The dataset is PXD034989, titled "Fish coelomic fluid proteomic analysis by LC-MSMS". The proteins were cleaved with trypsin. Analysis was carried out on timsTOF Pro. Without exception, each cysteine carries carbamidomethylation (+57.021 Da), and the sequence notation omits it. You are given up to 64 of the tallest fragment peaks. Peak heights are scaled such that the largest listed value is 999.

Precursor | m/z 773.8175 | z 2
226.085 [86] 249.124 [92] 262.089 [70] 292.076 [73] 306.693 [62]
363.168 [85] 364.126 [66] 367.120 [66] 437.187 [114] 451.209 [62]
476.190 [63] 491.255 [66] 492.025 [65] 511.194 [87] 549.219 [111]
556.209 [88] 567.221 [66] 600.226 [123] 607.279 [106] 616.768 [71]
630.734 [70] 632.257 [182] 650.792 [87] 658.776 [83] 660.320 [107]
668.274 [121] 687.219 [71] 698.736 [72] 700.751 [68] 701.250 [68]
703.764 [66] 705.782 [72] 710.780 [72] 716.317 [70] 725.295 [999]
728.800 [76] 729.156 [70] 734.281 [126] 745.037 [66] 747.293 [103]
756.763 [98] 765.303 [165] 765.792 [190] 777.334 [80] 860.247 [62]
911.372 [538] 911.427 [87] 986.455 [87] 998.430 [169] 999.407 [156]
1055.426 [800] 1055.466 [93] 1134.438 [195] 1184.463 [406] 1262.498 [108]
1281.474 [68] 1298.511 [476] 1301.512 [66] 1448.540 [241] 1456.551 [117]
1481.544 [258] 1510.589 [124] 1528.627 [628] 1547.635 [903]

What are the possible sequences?
TFNEGSWGTMECK, very high

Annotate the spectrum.
567.221 -> y4+; 668.274 -> y5+; 725.295 -> y6+; 911.372 -> y7+; 1055.426 -> y9+; 1184.463 -> y10+; 1298.511 -> y11+; 249.124 -> b2+; 363.168 -> b3+; 549.219 -> y4-H2O+; 1281.474 -> y11-NH3+; 765.303 -> p-NH3++

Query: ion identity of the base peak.
mz=725.295; ion=y6+; description=the last 6 residues (GTMECK), charge 1+

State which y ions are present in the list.
y4, y5, y6, y7, y9, y10 and y11.

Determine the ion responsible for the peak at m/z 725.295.
The ion y6+ gives the peak at m/z 725.295; it corresponds to the last 6 residues (GTMECK), charge 1+.